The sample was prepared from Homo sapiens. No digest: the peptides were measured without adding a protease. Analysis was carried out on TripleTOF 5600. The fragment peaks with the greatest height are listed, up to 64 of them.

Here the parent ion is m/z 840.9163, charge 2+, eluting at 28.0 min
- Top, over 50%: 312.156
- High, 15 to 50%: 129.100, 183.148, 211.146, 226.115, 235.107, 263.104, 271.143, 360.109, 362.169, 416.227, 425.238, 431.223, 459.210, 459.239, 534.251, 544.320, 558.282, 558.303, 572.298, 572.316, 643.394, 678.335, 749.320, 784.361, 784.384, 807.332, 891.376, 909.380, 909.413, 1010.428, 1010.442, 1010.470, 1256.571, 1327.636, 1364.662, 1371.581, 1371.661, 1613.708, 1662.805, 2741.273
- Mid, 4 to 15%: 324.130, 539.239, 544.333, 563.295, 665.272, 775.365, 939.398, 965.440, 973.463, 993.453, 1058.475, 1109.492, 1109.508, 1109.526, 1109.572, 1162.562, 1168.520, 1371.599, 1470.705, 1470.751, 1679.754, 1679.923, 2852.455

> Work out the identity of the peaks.
183.148 → a2
211.146 → b2
312.156 → int(PVD)
362.169 → int(VDF)
425.238 → b4
558.282 → int(PVDFV)
572.316 → b5
775.365 → y14-H2O++
784.361 → y14++
891.376 → y8-H2O
909.380 → y8
1010.442 → y9
1109.508 → y10
1256.571 → y11
1371.599 → y12
1470.705 → y13

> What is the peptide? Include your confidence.
1) LPVDFVTADKFDENA (confidence 99%)

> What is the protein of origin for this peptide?
Phosphoglycerate kinase 1 (PGK1, P00558), residues 282 to 296.

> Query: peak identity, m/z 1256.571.
m/z: 1256.571 | Ion: y11 | Description: the last 11 residues (FVTADKFDENA), charge 1+